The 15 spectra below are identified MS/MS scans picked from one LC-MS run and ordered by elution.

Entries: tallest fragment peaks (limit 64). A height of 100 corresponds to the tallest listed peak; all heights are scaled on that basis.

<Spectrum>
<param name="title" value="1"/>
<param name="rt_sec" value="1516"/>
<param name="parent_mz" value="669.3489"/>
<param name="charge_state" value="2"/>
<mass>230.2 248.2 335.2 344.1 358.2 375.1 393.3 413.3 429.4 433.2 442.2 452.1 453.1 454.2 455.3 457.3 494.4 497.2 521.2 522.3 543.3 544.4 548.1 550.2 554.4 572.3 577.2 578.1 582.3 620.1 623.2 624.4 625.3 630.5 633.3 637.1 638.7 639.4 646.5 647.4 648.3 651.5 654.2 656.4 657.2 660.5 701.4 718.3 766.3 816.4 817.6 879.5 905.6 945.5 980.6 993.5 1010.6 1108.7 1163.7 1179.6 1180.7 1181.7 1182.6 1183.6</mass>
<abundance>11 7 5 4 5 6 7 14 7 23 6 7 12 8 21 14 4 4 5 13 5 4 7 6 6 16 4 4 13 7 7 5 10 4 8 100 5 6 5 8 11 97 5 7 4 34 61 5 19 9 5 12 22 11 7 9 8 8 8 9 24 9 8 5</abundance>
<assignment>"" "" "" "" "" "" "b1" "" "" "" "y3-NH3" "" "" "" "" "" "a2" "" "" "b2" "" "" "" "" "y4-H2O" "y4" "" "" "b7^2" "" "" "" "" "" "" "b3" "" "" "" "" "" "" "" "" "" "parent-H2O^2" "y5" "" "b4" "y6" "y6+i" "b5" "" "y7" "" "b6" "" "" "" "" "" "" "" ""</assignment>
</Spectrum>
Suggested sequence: [+229.1629]-YEDEINK[+42.0106]R, 99%
PTMs: a TMT 6/10/11-plex tag on the N-terminus and acetylation on K7; Chemical formula: C55[13C]4H93N14[15N]O20; Neutral mass: 1336.683 Da

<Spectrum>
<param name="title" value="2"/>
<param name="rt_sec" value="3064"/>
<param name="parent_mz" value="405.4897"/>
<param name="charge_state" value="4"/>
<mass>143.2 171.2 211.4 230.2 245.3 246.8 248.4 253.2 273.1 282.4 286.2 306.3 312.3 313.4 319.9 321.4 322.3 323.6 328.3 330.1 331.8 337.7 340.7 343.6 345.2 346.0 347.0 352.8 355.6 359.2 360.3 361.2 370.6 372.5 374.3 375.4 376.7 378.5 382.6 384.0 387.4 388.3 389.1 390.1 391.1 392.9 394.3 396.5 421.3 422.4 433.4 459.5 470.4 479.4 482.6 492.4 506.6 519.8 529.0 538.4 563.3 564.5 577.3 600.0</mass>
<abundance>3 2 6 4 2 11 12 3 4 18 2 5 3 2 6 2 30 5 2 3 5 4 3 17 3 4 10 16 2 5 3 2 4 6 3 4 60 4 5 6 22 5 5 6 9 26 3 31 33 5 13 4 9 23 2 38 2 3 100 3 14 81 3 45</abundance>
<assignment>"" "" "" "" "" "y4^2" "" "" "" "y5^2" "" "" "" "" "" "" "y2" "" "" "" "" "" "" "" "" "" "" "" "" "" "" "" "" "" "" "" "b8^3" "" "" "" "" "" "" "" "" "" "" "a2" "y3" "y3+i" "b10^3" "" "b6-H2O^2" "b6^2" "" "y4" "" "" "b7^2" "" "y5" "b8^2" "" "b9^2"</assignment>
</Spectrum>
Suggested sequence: [+229.1629]-HGRYLTVAAVFR, 99%
PTMs: a TMT 6/10/11-plex tag on the N-terminus; Chemical formula: C72[13C]4H120N21[15N]O17; Neutral mass: 1617.930 Da

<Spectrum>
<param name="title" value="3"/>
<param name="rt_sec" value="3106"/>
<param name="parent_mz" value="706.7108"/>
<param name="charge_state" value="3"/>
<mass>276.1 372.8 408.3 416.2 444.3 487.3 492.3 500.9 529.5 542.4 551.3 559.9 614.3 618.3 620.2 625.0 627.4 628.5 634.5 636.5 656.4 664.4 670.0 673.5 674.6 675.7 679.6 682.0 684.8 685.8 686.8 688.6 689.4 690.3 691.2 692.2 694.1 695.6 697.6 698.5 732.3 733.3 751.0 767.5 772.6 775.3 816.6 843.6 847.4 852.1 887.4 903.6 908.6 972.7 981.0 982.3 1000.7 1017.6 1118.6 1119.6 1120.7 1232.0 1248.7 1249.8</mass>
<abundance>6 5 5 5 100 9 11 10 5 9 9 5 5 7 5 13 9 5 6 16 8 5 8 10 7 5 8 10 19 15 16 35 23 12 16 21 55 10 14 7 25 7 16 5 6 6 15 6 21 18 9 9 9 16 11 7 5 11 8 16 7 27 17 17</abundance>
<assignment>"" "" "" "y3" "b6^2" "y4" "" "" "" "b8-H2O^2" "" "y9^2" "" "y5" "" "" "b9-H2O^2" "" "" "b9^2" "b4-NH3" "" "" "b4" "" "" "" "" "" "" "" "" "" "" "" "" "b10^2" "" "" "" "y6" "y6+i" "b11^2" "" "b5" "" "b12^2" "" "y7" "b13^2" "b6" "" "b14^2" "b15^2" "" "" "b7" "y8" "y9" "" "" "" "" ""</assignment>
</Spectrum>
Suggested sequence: [+229.1629]-RETGVDLTK[+42.0106]DNMALQR, 99%
PTMs: a TMT 6/10/11-plex tag on the N-terminus and acetylation on K9; Chemical formula: C85[13C]4H153N26[15N]O30S; Neutral mass: 2117.111 Da

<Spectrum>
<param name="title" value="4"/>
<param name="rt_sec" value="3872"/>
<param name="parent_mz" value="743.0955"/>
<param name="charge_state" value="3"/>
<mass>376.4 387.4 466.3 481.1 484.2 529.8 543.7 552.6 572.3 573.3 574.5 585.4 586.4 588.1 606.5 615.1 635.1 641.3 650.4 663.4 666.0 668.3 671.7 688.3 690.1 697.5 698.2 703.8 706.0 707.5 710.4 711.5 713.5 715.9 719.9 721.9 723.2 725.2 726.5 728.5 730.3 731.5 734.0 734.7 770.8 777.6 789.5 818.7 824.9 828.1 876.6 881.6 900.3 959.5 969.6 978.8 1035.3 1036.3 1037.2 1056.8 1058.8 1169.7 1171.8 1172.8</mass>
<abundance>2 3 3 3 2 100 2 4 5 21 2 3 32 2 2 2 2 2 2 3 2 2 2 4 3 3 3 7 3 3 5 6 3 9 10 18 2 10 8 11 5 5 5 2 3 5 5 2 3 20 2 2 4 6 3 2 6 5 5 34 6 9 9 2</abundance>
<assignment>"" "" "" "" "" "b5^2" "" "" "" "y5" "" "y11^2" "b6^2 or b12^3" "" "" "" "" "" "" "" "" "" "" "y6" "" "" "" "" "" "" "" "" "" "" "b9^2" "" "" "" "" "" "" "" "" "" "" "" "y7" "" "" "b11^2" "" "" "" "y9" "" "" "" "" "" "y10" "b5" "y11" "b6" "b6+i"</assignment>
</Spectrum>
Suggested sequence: [+229.1629]-K[+229.1629]GEK[+42.0106]DIPGLTDTTVPR, 99%
PTMs: a TMT 6/10/11-plex tag on the N-terminus, a TMT 6/10/11-plex tag on K1 and acetylation on K4; Chemical formula: C92[13C]8H169N23[15N]2O31; Neutral mass: 2226.265 Da

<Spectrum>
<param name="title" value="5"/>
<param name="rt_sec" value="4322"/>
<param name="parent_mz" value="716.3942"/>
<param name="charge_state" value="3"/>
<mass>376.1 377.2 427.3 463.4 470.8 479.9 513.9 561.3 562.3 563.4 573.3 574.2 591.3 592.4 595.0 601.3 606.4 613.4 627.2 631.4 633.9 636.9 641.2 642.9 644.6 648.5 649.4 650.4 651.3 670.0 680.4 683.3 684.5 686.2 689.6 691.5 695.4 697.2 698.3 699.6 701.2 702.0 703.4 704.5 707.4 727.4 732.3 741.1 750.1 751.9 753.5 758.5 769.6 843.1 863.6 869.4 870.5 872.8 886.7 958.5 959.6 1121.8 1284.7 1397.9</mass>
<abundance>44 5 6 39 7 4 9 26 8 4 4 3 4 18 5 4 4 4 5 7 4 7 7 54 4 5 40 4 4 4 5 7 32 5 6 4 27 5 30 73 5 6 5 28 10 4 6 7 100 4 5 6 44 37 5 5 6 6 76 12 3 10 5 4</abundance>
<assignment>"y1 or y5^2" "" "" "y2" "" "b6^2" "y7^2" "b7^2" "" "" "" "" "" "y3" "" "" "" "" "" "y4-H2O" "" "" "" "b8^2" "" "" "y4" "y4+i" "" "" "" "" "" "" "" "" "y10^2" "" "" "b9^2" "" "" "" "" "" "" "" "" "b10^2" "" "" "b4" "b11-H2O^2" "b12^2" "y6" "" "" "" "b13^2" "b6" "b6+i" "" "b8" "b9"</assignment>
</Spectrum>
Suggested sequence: [+229.1629]-ETQK[+42.0106]SIYYITGESK[+229.1629], 99%
PTMs: a TMT 6/10/11-plex tag on the N-terminus, acetylation on K4 and a TMT 6/10/11-plex tag on K14; Chemical formula: C91[13C]8H157N19[15N]2O31; Neutral mass: 2146.161 Da

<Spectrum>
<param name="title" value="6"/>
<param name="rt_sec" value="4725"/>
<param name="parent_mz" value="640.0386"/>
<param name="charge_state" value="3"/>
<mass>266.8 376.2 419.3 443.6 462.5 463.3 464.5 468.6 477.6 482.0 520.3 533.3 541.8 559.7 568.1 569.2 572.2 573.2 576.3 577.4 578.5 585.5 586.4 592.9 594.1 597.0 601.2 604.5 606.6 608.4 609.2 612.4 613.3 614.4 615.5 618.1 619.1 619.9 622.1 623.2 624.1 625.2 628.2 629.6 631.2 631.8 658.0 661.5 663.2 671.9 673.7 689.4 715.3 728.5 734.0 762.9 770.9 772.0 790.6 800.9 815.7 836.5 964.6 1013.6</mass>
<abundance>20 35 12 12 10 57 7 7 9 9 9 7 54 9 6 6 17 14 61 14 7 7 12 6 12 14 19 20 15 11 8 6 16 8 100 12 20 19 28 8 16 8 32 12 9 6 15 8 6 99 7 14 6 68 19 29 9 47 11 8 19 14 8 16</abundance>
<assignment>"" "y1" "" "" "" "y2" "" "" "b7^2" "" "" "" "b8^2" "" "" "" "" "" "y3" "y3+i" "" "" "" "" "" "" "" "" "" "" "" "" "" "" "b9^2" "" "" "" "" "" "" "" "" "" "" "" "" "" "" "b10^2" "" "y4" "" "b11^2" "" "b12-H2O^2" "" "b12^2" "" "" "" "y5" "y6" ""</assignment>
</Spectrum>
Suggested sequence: [+229.1629]-AGHVC[+57.0215]TVQFLISK[+229.1629], 99%
PTMs: a TMT 6/10/11-plex tag on the N-terminus, carbamidomethylation on C5 and a TMT 6/10/11-plex tag on K13; Chemical formula: C81[13C]8H146N20[15N]2O22S; Neutral mass: 1917.094 Da

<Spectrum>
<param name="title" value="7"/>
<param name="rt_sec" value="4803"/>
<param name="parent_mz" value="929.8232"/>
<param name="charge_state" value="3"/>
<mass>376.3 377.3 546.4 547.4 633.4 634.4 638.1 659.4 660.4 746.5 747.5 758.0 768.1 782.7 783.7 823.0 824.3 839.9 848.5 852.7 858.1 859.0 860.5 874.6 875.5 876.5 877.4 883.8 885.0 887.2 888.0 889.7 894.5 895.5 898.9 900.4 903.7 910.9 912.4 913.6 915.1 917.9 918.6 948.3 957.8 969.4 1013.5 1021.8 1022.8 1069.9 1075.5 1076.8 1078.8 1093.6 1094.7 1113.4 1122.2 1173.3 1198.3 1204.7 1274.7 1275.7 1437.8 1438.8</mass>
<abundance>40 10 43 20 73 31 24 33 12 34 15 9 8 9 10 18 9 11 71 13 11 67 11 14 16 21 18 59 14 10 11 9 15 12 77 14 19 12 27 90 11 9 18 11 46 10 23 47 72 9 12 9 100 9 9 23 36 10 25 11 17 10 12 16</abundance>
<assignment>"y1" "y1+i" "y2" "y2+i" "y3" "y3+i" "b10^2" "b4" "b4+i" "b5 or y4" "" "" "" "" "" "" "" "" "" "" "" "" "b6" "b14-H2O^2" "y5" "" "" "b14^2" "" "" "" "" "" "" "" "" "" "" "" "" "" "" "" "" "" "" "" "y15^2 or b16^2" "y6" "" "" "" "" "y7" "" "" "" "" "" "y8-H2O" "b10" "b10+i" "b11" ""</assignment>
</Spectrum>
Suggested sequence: [+229.1629]-QTTVSNSQQAYQEAFEISK[+42.0106]K[+229.1629], 99%
PTMs: a TMT 6/10/11-plex tag on the N-terminus, acetylation on K19 and a TMT 6/10/11-plex tag on K20; Chemical formula: C116[13C]8H197N29[15N]2O41; Neutral mass: 2786.448 Da

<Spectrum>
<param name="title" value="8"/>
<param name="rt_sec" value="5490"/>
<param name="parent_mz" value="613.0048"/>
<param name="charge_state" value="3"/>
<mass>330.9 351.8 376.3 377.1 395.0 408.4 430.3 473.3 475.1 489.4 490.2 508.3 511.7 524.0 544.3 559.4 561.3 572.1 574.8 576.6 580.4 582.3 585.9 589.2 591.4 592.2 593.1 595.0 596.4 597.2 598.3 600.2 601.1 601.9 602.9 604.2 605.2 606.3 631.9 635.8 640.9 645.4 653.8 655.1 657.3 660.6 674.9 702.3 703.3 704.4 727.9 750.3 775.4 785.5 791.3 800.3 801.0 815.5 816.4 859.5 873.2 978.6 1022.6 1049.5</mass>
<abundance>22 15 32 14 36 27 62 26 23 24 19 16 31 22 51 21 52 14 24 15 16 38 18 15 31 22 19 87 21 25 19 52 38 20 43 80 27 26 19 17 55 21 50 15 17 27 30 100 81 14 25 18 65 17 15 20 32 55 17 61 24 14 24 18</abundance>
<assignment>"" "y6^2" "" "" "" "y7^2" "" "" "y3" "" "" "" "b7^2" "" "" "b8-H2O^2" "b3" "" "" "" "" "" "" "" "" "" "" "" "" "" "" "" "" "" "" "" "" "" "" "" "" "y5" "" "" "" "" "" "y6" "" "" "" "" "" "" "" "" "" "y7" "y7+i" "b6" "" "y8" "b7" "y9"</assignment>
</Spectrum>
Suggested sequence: [+229.1629]-MTVVQAYIGGIHYR, 99%
PTMs: a TMT 6/10/11-plex tag on the N-terminus; Chemical formula: C81[13C]4H134N21[15N]O21S; Neutral mass: 1835.993 Da

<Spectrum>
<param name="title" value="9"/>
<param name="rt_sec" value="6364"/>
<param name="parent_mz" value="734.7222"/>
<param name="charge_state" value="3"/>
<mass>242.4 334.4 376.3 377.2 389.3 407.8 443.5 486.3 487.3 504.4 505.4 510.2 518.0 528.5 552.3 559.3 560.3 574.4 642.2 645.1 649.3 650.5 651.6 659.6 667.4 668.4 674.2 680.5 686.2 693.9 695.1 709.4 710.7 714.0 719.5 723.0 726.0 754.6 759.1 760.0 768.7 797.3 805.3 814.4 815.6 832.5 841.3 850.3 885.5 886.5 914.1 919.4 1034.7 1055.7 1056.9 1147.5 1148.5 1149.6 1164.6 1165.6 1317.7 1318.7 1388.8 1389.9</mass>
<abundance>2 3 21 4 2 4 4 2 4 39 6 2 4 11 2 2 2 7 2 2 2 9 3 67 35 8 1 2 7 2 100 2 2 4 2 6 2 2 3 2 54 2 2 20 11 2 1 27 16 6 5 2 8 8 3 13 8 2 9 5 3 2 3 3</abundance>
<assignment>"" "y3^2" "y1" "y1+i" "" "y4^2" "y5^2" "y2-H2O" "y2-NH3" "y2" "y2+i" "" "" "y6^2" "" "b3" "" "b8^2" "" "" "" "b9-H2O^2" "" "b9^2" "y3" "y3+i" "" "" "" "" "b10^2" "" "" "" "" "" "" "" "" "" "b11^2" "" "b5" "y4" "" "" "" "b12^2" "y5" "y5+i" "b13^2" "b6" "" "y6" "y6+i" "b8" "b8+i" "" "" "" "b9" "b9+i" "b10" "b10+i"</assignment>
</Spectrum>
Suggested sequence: [+229.1629]-SEIDMNDIK[+42.0106]AFYQK[+229.1629], 99%
PTMs: a TMT 6/10/11-plex tag on the N-terminus, acetylation on K9 and a TMT 6/10/11-plex tag on K14; Chemical formula: C93[13C]8H158N20[15N]2O30S; Neutral mass: 2201.145 Da

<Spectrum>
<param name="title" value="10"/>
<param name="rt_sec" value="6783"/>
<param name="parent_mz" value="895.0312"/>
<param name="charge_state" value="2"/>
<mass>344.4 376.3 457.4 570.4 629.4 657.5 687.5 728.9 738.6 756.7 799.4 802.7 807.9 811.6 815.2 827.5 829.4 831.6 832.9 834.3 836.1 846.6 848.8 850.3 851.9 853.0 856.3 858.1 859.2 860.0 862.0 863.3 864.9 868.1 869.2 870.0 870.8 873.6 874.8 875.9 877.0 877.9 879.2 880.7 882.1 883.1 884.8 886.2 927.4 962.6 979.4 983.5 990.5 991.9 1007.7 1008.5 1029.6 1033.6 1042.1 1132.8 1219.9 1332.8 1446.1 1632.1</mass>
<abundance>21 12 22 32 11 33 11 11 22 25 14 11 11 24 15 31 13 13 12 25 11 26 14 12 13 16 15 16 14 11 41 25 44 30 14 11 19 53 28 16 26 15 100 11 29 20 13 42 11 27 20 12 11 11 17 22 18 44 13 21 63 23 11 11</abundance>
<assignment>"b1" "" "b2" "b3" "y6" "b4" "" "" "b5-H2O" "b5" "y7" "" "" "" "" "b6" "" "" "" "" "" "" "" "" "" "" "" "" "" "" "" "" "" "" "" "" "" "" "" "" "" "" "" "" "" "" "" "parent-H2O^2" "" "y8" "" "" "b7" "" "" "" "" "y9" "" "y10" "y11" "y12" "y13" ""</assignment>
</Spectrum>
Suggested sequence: [+229.1629]-NLLSVAYK[+42.0106]NVIGAR, 99%
PTMs: a TMT 6/10/11-plex tag on the N-terminus and acetylation on K8; Chemical formula: C78[13C]4H138N21[15N]O22; Neutral mass: 1788.048 Da

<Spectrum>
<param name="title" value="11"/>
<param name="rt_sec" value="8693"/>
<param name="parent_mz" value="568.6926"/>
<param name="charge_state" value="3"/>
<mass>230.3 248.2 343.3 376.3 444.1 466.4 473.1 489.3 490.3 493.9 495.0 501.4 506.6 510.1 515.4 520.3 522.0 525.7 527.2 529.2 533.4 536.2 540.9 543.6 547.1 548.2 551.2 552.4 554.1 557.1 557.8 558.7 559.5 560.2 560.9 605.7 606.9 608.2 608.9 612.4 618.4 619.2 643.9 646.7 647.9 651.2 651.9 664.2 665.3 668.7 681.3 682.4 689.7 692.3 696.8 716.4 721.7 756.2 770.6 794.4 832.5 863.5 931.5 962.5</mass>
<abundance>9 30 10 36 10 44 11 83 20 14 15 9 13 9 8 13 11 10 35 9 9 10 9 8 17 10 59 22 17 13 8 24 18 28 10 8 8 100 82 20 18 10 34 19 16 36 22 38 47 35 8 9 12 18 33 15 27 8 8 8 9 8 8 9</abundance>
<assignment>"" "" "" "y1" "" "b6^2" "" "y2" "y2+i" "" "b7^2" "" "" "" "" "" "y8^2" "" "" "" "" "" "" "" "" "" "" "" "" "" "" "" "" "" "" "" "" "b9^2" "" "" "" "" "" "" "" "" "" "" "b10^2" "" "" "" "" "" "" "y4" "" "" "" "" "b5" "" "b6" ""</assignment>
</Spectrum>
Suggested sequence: [+229.1629]-WFVLGVGQVIK[+229.1629], 90%
PTMs: a TMT 6/10/11-plex tag on the N-terminus and a TMT 6/10/11-plex tag on K11; Chemical formula: C78[13C]8H136N16[15N]2O17; Neutral mass: 1703.056 Da

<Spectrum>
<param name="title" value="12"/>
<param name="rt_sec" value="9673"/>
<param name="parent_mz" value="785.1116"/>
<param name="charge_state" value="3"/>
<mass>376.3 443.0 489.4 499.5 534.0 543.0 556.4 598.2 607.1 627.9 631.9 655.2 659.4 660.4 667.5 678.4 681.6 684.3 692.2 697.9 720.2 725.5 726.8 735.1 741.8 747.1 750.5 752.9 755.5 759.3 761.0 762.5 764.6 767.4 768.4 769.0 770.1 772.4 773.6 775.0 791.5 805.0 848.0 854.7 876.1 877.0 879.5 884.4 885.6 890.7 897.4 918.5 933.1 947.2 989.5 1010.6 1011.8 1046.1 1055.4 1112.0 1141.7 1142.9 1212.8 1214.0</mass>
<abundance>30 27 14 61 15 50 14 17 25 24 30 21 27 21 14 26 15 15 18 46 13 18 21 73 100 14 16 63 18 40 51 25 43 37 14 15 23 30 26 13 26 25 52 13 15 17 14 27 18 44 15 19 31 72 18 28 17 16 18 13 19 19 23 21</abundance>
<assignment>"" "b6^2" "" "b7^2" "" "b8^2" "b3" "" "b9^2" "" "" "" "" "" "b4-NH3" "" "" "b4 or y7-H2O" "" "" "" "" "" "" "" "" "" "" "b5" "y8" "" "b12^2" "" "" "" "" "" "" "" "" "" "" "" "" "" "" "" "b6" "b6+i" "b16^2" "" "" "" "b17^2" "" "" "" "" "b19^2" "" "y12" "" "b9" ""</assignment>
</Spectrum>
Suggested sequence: [+229.1629]-GK[+42.0106]VQAELSQPLTAGGAISELL, 99%
PTMs: a TMT 6/10/11-plex tag on the N-terminus and acetylation on K2; Chemical formula: C101[13C]4H178N25[15N]O34; Neutral mass: 2352.313 Da

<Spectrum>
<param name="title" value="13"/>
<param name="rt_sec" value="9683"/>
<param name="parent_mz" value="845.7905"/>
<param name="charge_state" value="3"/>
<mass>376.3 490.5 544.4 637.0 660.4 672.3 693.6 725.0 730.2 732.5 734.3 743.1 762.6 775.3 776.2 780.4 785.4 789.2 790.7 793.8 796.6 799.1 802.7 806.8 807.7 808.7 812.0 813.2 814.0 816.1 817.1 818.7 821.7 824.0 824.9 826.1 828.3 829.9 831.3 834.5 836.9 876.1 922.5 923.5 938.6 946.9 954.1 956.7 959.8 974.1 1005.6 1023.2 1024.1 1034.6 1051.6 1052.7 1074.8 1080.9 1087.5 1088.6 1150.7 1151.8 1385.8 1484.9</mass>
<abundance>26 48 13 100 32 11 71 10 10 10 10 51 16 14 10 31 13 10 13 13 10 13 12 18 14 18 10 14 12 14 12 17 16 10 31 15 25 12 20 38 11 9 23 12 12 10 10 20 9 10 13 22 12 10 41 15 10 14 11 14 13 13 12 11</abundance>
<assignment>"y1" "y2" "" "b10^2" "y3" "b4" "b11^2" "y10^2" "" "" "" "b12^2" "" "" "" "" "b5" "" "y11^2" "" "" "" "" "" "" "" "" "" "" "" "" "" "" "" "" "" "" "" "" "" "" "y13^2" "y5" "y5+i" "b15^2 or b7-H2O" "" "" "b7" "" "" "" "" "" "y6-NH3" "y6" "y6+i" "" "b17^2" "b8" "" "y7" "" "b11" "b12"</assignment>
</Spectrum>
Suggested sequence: [+229.1629]-LEAELGNMQGLVEDFK[+42.0106]NK[+229.1629], 99%
PTMs: a TMT 6/10/11-plex tag on the N-terminus, acetylation on K16 and a TMT 6/10/11-plex tag on K18; Chemical formula: C106[13C]8H185N25[15N]2O35S; Neutral mass: 2534.350 Da

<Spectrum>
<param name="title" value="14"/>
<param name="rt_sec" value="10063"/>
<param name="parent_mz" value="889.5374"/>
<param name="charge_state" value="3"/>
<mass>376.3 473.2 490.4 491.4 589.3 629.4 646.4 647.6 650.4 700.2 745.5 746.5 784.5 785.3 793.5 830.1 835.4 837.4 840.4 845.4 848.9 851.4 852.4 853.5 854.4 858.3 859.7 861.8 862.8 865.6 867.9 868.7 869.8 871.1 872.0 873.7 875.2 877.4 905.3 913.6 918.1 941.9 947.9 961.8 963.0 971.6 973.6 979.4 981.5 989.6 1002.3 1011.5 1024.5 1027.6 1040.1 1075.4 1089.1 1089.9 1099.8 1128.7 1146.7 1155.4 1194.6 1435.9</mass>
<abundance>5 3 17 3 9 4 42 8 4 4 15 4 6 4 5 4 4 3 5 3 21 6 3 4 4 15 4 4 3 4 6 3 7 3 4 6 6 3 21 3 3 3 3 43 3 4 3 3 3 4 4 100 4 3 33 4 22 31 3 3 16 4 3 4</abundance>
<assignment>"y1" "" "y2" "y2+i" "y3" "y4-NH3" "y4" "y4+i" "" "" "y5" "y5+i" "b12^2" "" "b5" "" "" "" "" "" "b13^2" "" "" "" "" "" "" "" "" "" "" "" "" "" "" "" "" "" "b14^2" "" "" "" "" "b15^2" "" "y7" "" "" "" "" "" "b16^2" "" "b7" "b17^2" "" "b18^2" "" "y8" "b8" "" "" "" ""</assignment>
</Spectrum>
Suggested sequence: [+229.1629]-EHALLAYTLGVK[+42.0106]QLIVGVNK[+229.1629], 99%
PTMs: a TMT 6/10/11-plex tag on the N-terminus, acetylation on K12 and a TMT 6/10/11-plex tag on K20; Chemical formula: C118[13C]8H210N28[15N]2O32; Neutral mass: 2665.590 Da

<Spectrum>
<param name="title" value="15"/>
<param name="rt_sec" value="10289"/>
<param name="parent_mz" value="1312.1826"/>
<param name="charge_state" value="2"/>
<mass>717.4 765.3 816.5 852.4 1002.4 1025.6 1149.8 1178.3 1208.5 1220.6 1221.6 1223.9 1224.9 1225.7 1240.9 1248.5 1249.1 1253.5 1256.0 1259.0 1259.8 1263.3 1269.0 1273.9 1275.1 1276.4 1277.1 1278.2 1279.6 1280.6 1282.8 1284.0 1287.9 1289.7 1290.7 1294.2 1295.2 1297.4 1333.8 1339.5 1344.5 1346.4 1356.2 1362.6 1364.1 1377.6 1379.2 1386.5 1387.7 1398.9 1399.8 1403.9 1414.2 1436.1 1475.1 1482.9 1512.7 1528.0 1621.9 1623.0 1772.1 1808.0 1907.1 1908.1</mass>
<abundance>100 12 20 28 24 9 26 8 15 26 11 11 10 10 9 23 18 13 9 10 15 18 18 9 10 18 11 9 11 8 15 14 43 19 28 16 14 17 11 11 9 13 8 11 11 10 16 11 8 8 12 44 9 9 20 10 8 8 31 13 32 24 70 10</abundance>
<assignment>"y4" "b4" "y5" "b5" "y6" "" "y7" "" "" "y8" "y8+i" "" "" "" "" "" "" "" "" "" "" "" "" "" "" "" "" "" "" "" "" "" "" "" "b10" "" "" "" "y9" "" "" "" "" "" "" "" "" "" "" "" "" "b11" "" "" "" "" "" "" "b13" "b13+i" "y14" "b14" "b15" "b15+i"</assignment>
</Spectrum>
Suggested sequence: [+229.1629]-DFSWSPGGNIIAFWVPEDK[+229.1629], 90%
PTMs: a TMT 6/10/11-plex tag on the N-terminus and a TMT 6/10/11-plex tag on K19; Chemical formula: C119[13C]8H181N25[15N]2O33; Neutral mass: 2622.351 Da

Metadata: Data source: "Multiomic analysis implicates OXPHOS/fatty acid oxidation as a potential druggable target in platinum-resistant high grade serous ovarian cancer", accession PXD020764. The origin of the sample is Homo sapiens. Sample conditions: material: cells; health: high grade serous ovarian cancer; extract: acetyl-lysine peptide enrichment (acetylome); multiplexed conditions: cell line pairs (platinum-sensitive and resistant), carboplatin 8 h, 24 h or vehicle, plus bridge channel. Digestion: trypsin. Recorded with CID fragmentation (instrument: Orbitrap Fusion). Fragment tolerance: 0.5 m/z.